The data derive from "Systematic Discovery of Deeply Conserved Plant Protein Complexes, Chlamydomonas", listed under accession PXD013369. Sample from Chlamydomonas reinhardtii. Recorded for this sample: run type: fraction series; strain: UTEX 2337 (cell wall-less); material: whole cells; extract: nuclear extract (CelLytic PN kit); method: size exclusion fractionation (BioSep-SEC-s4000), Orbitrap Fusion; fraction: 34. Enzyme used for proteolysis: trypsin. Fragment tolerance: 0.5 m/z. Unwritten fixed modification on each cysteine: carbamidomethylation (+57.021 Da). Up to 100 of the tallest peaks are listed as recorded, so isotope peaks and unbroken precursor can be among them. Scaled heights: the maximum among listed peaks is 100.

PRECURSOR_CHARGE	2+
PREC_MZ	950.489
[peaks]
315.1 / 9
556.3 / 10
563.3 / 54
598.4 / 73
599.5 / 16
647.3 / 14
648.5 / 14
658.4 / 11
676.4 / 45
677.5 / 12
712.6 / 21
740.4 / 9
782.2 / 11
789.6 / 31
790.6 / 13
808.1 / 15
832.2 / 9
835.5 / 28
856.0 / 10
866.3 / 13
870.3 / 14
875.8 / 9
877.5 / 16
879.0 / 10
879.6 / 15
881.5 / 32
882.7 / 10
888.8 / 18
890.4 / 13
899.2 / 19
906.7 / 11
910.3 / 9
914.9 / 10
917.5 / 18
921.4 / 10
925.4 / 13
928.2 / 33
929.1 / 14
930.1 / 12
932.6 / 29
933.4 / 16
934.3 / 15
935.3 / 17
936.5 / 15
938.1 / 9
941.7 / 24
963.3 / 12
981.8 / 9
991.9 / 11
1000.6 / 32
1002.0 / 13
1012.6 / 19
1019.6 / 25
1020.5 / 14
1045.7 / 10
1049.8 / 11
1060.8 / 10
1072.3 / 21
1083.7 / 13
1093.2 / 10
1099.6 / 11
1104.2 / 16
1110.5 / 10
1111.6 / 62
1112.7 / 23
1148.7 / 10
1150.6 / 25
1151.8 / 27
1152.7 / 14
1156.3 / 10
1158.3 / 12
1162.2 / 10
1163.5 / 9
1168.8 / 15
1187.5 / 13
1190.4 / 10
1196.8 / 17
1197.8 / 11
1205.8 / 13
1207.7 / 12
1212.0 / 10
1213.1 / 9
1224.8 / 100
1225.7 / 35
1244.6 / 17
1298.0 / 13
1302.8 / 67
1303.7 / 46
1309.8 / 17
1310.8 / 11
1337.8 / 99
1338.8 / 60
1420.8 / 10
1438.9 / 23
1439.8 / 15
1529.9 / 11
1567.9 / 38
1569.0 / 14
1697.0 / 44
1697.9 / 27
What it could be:
1. VRDVQPGEMVIITEEGK (prob. 0.99)
Modified residues: none
Chemical formula: C81H138N22O28S
Calculated mass: 1898.9772 Da
Matched intensity: 54%
Cleavages seen: 12 of 16
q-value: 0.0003
Protein match: amidophosphoribosyltransferase (CHLRE_05g234638v5, A0A2K3DSL4)
Organism: Chlamydomonas reinhardtii
Precursor neutral mass: 1898.963 Da
Fragment matches:
563.3 → y5
676.4 → y6 +I
789.6 → y7 +I
1019.6 → y9 +MV
1148.7 → y10 +E
1205.8 → y11 +G
1302.8 → y12 +P
1529.9 → y14 +VQ
598.4 → b5
881.5 → b8 +PGE
1012.6 → b9 +M
1111.6 → b10 +V
1224.8 → b11 +I
1337.8 → b12 +I
1438.9 → b13 +T
1567.9 → b14 +E
1697.0 → b15 +E
658.4 → y6-H2O
1207.7 → b11-NH3
1420.8 → b13-H2O
1083.7 → a10
941.7 → parent-H2O++
599.5 → b5 13C
790.6 → y7 13C
882.7 → b8 13C
1020.5 → y9 13C
1112.7 → b10 13C
1225.7 → b11 13C
1303.7 → y12 13C
1338.8 → b12 13C
1439.8 → b13 13C
1569.0 → b14 13C
1697.9 → b15 13C